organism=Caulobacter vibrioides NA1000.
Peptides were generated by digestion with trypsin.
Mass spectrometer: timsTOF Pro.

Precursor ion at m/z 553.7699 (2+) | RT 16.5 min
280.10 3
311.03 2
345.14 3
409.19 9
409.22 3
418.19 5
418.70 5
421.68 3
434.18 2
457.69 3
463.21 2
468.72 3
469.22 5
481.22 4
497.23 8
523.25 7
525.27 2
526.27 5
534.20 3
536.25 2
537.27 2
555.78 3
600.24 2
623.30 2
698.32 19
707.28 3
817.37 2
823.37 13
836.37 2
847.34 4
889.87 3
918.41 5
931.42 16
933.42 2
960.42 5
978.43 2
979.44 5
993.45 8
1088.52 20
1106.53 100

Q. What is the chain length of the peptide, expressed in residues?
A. A total of 11 residues.

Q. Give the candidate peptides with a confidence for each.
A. LGTHGDNGAHK, firm

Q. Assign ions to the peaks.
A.
y8-H2O++: 409.19
b4: 409.22
y8++: 418.19
y9++: 468.72
y10++: 497.23
y5: 526.27
y7: 698.32
y8-H2O: 817.37
b9: 823.37
y9-H2O: 918.41
b10: 960.42
y10: 993.45
p: 1106.53